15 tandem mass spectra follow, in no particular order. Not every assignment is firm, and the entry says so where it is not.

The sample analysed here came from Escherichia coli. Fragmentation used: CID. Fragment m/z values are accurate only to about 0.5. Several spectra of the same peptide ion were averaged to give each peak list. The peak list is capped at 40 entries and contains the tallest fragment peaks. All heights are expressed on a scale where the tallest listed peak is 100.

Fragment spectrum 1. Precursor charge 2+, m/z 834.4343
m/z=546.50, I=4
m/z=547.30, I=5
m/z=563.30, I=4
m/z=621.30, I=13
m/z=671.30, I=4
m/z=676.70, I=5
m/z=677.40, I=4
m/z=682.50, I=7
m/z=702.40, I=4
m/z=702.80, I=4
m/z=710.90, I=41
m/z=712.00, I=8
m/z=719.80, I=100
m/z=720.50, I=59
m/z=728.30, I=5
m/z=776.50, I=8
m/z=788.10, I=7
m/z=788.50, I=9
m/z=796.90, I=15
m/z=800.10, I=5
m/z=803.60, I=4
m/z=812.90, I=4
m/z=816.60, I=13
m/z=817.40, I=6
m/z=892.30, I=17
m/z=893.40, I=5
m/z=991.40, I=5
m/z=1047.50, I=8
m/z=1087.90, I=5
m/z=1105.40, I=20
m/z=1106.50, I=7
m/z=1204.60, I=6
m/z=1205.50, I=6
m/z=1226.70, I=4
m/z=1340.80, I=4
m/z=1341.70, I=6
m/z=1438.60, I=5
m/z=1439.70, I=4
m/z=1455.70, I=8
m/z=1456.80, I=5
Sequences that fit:
1. TKPHVNVGTIGHVDHG [almost certain]
PTMs: none; Residues the ladder does not order: T1-K2, G8-I10, G11-V13
Assigned peaks:
ion	m/z
b5	563.30
y6	621.30
b6	677.40
y14-H2O²⁺	710.90
y14²⁺	719.80
b7	776.50
b15²⁺	796.90
b8-NH3	816.60
y9	892.30
y9 iso1	893.40
y10	991.40
b10	1047.50
y11	1105.40
y11 iso1	1106.50
y12	1204.60
b13	1340.80
y13	1341.70
b14	1455.70
b14 iso1	1456.80

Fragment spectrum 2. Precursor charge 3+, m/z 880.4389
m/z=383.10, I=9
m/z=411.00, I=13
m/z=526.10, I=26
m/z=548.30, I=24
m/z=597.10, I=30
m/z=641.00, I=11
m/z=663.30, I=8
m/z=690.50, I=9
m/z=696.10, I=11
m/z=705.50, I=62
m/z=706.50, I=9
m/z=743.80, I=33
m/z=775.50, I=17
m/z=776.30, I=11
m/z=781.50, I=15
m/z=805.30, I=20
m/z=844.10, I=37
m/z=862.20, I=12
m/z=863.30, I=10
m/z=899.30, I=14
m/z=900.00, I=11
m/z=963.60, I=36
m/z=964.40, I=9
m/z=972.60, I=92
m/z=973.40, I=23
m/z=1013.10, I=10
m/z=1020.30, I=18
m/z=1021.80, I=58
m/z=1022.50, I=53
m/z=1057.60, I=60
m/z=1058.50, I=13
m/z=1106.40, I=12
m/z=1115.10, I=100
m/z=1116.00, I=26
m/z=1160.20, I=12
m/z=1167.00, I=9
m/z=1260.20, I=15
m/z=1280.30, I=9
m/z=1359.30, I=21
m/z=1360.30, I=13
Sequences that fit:
1. Q[-17.0265]DAIDAVEQHGIVFIDEIDKIC[+57.0215]K [almost certain]
PTMs: cyclisation to pyroglutamate on Q1 and carbamidomethylation on C22; Protein: ATP-dependent protease ATPase subunit HslU (hslU, P0A6H5); Protein's organism: Escherichia coli; Residues the ladder does not order: Q1-D2, E8-Q9, G11-I12, V13-I15, D16-E17, K20-I21, C22-K23
Assigned peaks:
ion	m/z
b4	411.00
b5	526.10
y4	548.30
b6	597.10
y5	663.30
y11²⁺	690.50
b7	696.10
y18³⁺	705.50
y19³⁺	743.80
y13²⁺	775.50
y6	776.30
y20³⁺	781.50
y21³⁺	805.30
y14²⁺	844.10
y15-NH3²⁺ or y15-H2O²⁺	899.30
y16²⁺	972.60
y17-H2O²⁺	1013.10
y8	1020.30
y17²⁺	1021.80
y18²⁺	1057.60
y19-NH3²⁺ or y19-H2O²⁺	1106.40
y19²⁺	1115.10
b21²⁺	1167.00

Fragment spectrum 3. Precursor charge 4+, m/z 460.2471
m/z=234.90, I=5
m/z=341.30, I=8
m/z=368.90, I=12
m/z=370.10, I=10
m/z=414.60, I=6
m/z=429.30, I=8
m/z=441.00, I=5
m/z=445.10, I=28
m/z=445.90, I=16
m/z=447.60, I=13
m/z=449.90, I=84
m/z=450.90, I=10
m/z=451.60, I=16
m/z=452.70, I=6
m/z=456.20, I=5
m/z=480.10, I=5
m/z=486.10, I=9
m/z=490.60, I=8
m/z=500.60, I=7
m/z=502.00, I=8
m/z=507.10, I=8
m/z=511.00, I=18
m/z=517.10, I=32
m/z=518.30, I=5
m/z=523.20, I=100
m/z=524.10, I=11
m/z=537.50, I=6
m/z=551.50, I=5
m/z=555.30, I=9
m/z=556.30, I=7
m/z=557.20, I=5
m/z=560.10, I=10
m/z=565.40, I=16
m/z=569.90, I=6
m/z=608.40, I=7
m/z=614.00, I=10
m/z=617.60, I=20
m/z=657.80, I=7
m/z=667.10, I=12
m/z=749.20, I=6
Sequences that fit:
1. [+42.0106]-TKPHVNVGTIGHVDHGK [almost certain]
PTMs: acetylation on the N-terminus; Residues the ladder does not order: T1-K2, P3-H4, N6-V7, G8-H12, D14-K17
Assigned peaks:
ion	m/z
y3 or a3	341.30
y13³⁺	445.10
y4	456.20
y10-H2O²⁺	502.00
y10²⁺	511.00
y15-H2O³⁺	517.10
y15³⁺	523.20
y5	555.30
y12²⁺	617.60
y13²⁺	667.10

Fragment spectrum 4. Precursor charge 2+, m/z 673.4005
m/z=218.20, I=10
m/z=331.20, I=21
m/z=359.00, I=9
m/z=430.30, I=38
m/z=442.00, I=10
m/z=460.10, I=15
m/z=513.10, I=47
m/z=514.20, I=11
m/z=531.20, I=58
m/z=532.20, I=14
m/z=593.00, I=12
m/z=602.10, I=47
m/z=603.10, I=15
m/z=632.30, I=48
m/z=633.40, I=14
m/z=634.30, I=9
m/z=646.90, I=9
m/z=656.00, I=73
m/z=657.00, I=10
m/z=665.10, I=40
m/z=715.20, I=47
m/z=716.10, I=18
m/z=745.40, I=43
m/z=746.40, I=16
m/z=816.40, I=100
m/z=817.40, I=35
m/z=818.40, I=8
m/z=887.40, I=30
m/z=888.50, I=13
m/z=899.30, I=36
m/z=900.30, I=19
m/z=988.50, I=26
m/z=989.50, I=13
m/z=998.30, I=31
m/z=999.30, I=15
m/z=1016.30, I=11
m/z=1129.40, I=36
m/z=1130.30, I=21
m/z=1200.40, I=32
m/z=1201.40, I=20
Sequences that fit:
1. [+42.0106]-TTLTAAITTVLAK [almost certain]
PTMs: acetylation on the N-terminus; Residues the ladder does not order: T2-L3, A12-K13
Assigned peaks:
ion	m/z
y2	218.20
y3	331.20
y4	430.30
y5	531.20
y5 iso1	532.20
y12-H2O²⁺	593.00
y12²⁺	602.10
y6	632.30
y6 iso1	633.40
y7	745.40
y7 iso1	746.40
y8	816.40
y8 iso1	817.40
y9	887.40
y9 iso1	888.50
y10	988.50
y10 iso1	989.50

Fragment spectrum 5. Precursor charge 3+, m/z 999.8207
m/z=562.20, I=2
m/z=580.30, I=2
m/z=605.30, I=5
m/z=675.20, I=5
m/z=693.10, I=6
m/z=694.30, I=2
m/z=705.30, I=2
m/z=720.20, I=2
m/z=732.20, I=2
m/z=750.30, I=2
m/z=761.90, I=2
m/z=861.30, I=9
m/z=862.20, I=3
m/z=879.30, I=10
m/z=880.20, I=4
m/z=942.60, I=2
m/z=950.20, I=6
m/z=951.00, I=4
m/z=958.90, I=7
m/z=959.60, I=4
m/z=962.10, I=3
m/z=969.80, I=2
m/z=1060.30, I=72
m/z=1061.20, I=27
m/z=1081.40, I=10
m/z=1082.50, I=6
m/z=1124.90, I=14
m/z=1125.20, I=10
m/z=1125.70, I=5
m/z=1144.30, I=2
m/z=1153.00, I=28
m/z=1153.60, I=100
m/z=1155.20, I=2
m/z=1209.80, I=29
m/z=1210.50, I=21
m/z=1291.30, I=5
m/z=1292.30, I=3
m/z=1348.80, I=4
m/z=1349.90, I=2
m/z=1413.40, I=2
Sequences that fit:
1. TAEDYLGEPVTEAVITVPAYFNDAQRQ [highly likely]
PTMs: none; Protein: Chaperone protein DnaK (dnaK, P0A6Y8); Protein's organism: Escherichia coli; Residues the ladder does not order: T1-A2, P9-V10, T11-V14, T16-V17, P18-Q27
Assigned peaks:
ion	m/z
b5	580.30
y10²⁺	605.30
b6-H2O	675.20
b6	693.10
y12²⁺	705.30
b7-H2O	732.20
b7	750.30
y13²⁺	761.90
b8-H2O or y7-NH3	861.30
b8	879.30
b8 iso1	880.20
y17²⁺	962.10
y19²⁺ or b20²⁺	1060.30
y20²⁺ or b21-H2O²⁺	1124.90
y21²⁺	1153.00
y22²⁺	1209.80
y23²⁺	1291.30
y24²⁺	1348.80
y25²⁺	1413.40

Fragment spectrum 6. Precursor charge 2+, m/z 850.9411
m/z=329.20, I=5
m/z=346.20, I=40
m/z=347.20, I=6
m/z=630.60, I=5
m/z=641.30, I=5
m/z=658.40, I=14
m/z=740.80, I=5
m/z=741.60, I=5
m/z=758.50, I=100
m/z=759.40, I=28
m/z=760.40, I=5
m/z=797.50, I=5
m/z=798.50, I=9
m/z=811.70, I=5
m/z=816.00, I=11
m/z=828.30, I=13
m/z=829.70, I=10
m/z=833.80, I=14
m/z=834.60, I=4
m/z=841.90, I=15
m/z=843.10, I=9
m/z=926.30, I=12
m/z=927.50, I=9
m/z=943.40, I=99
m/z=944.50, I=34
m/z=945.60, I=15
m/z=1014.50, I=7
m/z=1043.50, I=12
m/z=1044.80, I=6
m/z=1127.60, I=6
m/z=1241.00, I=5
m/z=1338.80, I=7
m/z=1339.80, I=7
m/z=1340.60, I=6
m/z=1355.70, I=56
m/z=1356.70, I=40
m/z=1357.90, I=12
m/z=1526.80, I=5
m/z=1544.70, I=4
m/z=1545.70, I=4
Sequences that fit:
1. RMLQEAVDALLDNGR [almost certain]
PTMs: none; Protein: DNA-directed RNA polymerase subunit beta' (rpoC, P0A8T7); Protein's organism: Escherichia coli; Residues the ladder does not order: M2-E5, A6-V7, L11-D12, N13-R15
Assigned peaks:
ion	m/z
y3-NH3	329.20
y3	346.20
b5-NH3	641.30
b5	658.40
y7	758.50
y7 iso1	759.40
b7	828.30
p-H2O²⁺	841.90
b8-NH3	926.30
b8	943.40
b8 iso1	944.50
b9	1014.50
y10	1043.50
b10	1127.60
b12-NH3	1338.80
b12-NH3 iso1	1339.80
b12	1355.70
b12 iso1	1356.70
y14	1544.70
y14 iso1	1545.70

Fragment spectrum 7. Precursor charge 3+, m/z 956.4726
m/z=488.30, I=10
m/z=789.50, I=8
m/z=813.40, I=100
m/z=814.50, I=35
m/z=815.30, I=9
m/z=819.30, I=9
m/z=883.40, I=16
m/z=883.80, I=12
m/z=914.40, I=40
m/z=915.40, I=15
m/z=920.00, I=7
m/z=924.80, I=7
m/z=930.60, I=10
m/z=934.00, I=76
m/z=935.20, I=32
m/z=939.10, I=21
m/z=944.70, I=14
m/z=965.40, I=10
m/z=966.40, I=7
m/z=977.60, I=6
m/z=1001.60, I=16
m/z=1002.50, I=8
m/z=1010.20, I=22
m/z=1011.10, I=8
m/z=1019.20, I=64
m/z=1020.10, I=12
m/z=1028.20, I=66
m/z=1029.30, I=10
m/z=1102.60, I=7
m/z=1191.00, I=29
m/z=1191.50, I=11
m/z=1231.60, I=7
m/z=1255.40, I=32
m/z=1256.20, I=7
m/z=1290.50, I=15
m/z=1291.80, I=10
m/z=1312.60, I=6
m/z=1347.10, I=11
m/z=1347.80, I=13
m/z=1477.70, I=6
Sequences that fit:
1. RGLAYAPYADLVWC[+57.0215]ETSTPDLELAR [highly likely]
PTMs: carbamidomethylation on C14; Protein: Isocitrate lyase (aceA, P0A9G6); Protein's organism: Escherichia coli; Residues the ladder does not order: R1-L11, W13-C14, P19-L21, L23-R25
Assigned peaks:
ion	m/z
y4	488.30
y13²⁺	789.50
y7	813.40
y7 iso1	814.50
b14²⁺	819.30
b15²⁺	883.40
y8	914.40
y8 iso1	915.40
b16-H2O²⁺	924.80
b16²⁺	934.00
b17²⁺	977.60
y9	1001.60
y9 iso1	1002.50
b18-H2O²⁺	1019.20
b18²⁺	1028.20
y10	1102.60
b21²⁺	1191.00
b11	1191.50
y11	1231.60
b22²⁺	1255.40
b12	1290.50
b24²⁺ or y24-H2O²⁺	1347.10

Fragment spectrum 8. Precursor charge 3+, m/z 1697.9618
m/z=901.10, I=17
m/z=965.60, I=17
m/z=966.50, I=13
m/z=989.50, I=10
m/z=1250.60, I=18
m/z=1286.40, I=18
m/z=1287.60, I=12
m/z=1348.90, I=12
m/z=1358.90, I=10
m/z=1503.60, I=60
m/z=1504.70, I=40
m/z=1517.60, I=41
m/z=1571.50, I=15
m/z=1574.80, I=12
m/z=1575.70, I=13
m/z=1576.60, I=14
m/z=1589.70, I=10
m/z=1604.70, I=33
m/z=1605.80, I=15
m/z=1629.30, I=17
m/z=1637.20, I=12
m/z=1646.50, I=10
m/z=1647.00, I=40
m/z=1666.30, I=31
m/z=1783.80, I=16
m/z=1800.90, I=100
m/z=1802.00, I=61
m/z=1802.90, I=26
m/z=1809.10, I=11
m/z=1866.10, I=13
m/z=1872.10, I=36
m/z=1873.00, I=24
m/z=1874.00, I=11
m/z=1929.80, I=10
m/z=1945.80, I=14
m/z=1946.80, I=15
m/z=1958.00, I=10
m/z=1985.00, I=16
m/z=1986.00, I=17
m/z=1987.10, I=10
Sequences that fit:
1. VAVLGAAGGIGQALALLLKTQLPSGSELSLYDIAPVTPGVAVDLSHIPTAVK [about even]
Assigned peaks:
ion	m/z
y18²⁺	901.10
y9	965.60
y9 iso1	966.50
y12	1250.60
b29²⁺	1358.90
y15	1503.60
y15 iso1	1504.70
y30²⁺	1517.60
y16	1604.70
y16 iso1	1605.80
b34²⁺	1646.50
y18-NH3	1783.80
y18	1800.90
y18 iso1	1802.00
y35²⁺	1809.10
b39²⁺ or y19	1872.10
y38²⁺	1958.00
y20	1985.00
y20 iso1	1986.00

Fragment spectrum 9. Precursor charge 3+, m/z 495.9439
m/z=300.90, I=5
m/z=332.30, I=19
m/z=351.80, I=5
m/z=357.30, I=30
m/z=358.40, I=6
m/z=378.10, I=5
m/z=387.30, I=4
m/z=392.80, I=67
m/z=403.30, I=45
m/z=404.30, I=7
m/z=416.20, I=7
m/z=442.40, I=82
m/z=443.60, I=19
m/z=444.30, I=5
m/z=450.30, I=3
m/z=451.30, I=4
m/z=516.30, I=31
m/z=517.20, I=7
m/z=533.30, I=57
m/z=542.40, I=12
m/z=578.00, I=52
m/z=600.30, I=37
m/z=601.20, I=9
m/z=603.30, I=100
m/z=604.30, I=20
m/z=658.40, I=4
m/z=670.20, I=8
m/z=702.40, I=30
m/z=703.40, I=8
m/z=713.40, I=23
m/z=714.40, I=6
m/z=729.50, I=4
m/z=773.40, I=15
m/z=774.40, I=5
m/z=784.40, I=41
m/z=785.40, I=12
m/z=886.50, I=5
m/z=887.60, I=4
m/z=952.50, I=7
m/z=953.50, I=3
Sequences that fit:
1. RGEIFGLLGPNGAGK [highly likely]
PTMs: none; Protein: Probable multidrug ABC transporter ATP-binding protein YbhF (ybhF, P0A9U1); Protein's organism: Escherichia coli; Residues the ladder does not order: R1-F5, G6-L7, G9-N11, G12-G14
Assigned peaks:
ion	m/z
y7²⁺	300.90
y4	332.30
y8²⁺	357.30
b7²⁺	387.30
y10²⁺	442.40
b11²⁺	578.00
y7	600.30
y7 iso1	601.20
b5	603.30
b5 iso1	604.30
b14²⁺	670.20
y8	713.40
y8 iso1	714.40
b7	773.40
b7 iso1	774.40
b8	886.50

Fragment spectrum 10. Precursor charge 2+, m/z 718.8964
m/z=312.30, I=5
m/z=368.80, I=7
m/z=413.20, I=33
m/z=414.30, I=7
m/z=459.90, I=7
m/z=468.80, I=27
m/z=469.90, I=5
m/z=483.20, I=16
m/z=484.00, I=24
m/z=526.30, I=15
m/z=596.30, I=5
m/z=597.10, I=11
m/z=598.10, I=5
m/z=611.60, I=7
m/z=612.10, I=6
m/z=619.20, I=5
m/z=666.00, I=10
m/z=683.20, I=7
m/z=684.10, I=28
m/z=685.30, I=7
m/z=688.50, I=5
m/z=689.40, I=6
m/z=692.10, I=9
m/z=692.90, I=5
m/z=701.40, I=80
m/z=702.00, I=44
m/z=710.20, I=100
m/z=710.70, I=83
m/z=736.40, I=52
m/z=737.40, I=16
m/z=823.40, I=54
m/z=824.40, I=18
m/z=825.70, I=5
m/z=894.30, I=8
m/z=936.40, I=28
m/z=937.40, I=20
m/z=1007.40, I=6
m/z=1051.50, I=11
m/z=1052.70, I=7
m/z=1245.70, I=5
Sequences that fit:
1. QSGLDLSPIITHR [almost certain]
PTMs: none; Protein: L-threonine 3-dehydrogenase (tdh, P07913); Protein's organism: Escherichia coli; Residues the ladder does not order: Q1-S2, G3-L4, P8-I9, H12-R13
Assigned peaks:
ion	m/z
y2	312.30
y6²⁺	368.80
y3	413.20
y3 iso1	414.30
y8-H2O²⁺	459.90
y8²⁺	468.80
b5-H2O	483.20
y4	526.30
b6-H2O	596.30
b6-NH3	597.10
b6-NH3 iso1	598.10
y11²⁺	611.60
b7-H2O	683.20
b7	701.40
p-H2O²⁺	710.20
p-NH3²⁺	710.70
y6	736.40
y6 iso1	737.40
y7	823.40
y7 iso1	824.40
b9-NH3	894.30
y8	936.40
y8 iso1	937.40
b10-NH3	1007.40
y9	1051.50
y9 iso1	1052.70
b12-NH3	1245.70

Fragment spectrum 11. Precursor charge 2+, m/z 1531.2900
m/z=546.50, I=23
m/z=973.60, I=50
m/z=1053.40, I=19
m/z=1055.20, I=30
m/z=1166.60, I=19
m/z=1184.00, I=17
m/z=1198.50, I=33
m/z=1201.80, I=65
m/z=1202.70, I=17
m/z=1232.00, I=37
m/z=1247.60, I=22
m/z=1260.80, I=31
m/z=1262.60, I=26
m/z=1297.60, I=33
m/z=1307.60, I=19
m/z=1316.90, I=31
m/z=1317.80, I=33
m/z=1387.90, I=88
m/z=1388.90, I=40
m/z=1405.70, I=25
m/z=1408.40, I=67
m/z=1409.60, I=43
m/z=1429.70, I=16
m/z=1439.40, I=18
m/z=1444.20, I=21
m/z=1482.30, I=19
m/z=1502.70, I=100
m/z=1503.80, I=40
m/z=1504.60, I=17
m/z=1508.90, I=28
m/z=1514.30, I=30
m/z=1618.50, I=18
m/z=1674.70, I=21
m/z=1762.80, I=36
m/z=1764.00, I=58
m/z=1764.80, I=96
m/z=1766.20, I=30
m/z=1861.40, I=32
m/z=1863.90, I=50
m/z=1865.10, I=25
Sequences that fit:
1. VSLELGGNAPFIVFDDADLDKAVEGALASK [highly likely]
PTMs: none; Protein: Succinate-semialdehyde dehydrogenase [NADP(+)] GabD (gabD, P25526); Protein's organism: Escherichia coli; Residues the ladder does not order: V1-L5, G7-I12, F14-D15, L19-D20, K21-E24, G25-K30
Assigned peaks:
ion	m/z
y6	546.50
y10	973.60
b12	1198.50
y12	1201.80
y12 iso1	1202.70
y24²⁺	1232.00
y25²⁺	1260.80
b13	1297.60
y13	1316.90
y14	1387.90
y14 iso1	1388.90
y15	1502.70
y15 iso1	1503.80
b16	1674.70
y17	1764.80
y18	1863.90
y18 iso1	1865.10

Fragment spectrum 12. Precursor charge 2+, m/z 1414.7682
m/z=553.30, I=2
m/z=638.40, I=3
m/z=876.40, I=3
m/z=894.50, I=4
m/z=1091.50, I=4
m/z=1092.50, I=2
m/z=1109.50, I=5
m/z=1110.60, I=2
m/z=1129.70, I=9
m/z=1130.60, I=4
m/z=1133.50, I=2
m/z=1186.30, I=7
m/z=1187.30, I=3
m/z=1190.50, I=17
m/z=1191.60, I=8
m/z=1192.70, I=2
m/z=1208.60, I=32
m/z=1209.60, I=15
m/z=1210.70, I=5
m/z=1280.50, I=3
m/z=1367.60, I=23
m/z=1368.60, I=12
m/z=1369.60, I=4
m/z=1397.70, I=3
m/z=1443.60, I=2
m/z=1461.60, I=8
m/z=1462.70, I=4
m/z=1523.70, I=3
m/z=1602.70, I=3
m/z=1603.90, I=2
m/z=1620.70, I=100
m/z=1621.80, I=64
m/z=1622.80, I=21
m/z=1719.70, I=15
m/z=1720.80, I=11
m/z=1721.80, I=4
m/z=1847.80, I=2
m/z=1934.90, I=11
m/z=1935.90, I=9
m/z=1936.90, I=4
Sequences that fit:
1. SGVTILPLLSQVPGVSFTEQEVADLTK [highly likely]
PTMs: none; Protein: Malate dehydrogenase (mdh, P61889); Protein's organism: Escherichia coli; Residues the ladder does not order: S1-I5, P7-L9, G14-V15, T18-K27
Assigned peaks:
ion	m/z
b6-H2O	553.30
b9-H2O	876.40
b9	894.50
b11-H2O	1091.50
b11	1109.50
b11 iso1	1110.60
y21²⁺	1129.70
y10	1133.50
y22²⁺	1186.30
b12-H2O	1190.50
b12	1208.60
b12 iso1	1209.60
y11	1280.50
y12	1367.60
y12 iso1	1368.60
y14	1523.70
y15-H2O	1602.70
y15	1620.70
y15 iso1	1621.80
y16	1719.70
y16 iso1	1720.80
y17	1847.80
y18	1934.90
y18 iso1	1935.90

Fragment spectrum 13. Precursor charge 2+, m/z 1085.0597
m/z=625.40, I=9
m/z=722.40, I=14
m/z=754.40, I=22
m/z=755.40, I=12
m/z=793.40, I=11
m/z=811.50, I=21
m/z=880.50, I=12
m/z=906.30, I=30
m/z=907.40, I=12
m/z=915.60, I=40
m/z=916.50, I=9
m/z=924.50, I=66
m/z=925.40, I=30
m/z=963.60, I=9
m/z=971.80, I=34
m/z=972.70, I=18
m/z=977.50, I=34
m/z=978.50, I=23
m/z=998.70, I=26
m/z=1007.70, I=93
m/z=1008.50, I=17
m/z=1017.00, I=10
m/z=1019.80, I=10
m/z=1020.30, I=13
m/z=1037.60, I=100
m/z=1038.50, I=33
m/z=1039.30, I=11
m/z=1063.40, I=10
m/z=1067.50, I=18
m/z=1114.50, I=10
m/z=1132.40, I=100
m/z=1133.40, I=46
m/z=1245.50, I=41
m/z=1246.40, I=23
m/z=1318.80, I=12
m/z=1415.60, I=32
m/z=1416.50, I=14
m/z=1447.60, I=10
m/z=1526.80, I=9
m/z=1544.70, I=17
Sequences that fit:
1. TLC[+57.0215]LHEGIIPALESSHALAH [almost certain]
PTMs: carbamidomethylation on C3; Protein: Tryptophan synthase beta chain (trpB, P0A879); Protein's organism: Escherichia coli; Residues the ladder does not order: T1-H5, P10-L12, S14-A17, L18-A19
Assigned peaks:
ion	m/z
b5	625.40
y7	722.40
b6	754.40
b6 iso1	755.40
b7-H2O	793.40
b7	811.50
b17²⁺	915.60
b8	924.50
b8 iso1	925.40
b19²⁺	1007.70
b9	1037.60
b9 iso1	1038.50
y11-H2O	1114.50
y11	1132.40
y11 iso1	1133.40
y12	1245.50
y12 iso1	1246.40
b12	1318.80
y14	1415.60
y14 iso1	1416.50
b13	1447.60
y15-H2O	1526.80
y15	1544.70

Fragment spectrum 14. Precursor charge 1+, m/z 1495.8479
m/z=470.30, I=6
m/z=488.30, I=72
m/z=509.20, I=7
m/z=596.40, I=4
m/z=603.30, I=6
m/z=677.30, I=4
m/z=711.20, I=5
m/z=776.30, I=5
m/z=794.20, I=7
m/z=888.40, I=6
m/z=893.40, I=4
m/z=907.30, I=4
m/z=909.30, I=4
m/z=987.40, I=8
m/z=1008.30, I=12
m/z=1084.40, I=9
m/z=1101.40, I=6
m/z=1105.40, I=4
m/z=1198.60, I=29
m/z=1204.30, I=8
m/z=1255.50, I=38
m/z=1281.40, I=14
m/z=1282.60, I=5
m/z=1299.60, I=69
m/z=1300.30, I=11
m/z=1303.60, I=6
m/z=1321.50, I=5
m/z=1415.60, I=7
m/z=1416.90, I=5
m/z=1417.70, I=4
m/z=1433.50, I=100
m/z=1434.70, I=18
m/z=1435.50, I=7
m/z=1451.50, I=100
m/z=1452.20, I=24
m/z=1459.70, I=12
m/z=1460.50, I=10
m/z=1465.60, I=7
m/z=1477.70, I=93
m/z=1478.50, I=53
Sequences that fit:
1. VPTPNVSVVDLTVR [almost certain]
PTMs: none; Protein: Glyceraldehyde-3-phosphate dehydrogenase A (gapA, P0A9B2); Protein's organism: Escherichia coli; Residues the ladder does not order: V1-P2, P4-N5, S7-D10, L11-R14
Assigned peaks:
ion	m/z
y4	488.30
b7-H2O	677.30
b8-H2O	776.30
y8	888.40
y9	987.40
b10	1008.30
y10-NH3	1084.40
y11	1198.60
y12	1299.60
b13-H2O	1303.60
p-H2O	1477.70

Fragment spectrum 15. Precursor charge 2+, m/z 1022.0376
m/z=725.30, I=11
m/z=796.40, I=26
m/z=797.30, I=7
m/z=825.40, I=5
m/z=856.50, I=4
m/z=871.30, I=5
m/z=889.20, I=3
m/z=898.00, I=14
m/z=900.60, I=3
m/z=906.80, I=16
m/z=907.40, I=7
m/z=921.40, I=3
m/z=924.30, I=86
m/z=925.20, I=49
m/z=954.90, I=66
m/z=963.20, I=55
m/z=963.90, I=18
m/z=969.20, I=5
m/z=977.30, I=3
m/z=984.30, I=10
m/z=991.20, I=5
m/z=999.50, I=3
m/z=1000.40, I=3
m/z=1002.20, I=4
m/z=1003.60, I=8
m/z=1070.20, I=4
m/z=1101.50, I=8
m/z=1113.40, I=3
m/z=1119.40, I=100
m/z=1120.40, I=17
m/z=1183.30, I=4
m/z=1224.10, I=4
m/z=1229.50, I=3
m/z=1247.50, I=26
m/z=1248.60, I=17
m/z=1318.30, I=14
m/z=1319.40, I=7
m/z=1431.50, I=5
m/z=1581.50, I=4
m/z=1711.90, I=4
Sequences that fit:
1. VLAEQALAQPTTDELMTLV [highly likely]
PTMs: none; Protein: Phosphoenolpyruvate-protein phosphotransferase (ptsI, P08839); Protein's organism: Escherichia coli; Residues the ladder does not order: V1-A6, P10-T11, T12-M16, T17-V19
Assigned peaks:
ion	m/z
b7	725.30
b8	796.40
b8 iso1	797.30
b9-NH3	907.40
y8	921.40
b9	924.30
b9 iso1	925.20
b10-H2O	1003.60
y10-H2O	1101.50
y10	1119.40
y10 iso1	1120.40
y11-H2O	1229.50
y11	1247.50
y11 iso1	1248.60
y12	1318.30
y12 iso1	1319.40
y13	1431.50
b16	1711.90